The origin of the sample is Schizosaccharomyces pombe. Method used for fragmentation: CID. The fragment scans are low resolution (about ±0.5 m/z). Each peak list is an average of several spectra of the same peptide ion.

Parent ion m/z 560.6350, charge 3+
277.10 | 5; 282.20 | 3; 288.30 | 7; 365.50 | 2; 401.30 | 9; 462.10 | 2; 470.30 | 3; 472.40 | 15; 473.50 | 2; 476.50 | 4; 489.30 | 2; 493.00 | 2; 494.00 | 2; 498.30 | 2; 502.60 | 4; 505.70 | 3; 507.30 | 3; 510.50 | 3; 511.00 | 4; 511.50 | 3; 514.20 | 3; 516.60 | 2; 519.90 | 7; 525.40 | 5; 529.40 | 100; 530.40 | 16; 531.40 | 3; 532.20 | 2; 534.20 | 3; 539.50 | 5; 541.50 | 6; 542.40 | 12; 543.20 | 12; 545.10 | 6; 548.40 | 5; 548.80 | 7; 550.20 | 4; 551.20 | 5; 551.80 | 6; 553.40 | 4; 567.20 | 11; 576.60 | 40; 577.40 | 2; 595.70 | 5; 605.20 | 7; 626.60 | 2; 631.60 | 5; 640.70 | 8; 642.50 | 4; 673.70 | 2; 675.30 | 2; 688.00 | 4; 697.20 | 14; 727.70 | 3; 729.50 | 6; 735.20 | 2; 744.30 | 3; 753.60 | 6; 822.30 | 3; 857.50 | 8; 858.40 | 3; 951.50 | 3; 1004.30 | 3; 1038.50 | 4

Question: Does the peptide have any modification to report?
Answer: No, nothing to report.

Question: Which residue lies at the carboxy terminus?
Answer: Arginine, i.e. R.

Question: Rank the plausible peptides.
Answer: FNHYLFESIGALIR
Confidence: 99%

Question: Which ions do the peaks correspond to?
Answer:
m/z 529.40: y5
m/z 576.60: b9(2+)
m/z 530.40: y5 iso1
m/z 472.40: y4
m/z 697.20: b12(2+)
m/z 567.20: b9-H2O(2+)
m/z 401.30: y3
m/z 640.70: b11(2+)
m/z 519.90: b8(2+)
m/z 288.30: y2
m/z 729.50: y7
m/z 642.50: y6
m/z 1038.50: b8
m/z 951.50: b7
m/z 675.30: b5
m/z 473.50: y4 iso1

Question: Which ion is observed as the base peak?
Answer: The peak at m/z 529.40 is the ion y5, which here means the last 5 residues (GALIR), charge 1+.

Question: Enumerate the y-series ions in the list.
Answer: y2, y3, y4, y5, y6 and y7.

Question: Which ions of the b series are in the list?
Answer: b5, b7, b8, b9, b11 and b12.

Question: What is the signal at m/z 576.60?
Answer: It is b9(2+) at m/z 576.60: the first 9 residues (FNHYLFESI), charge 2+.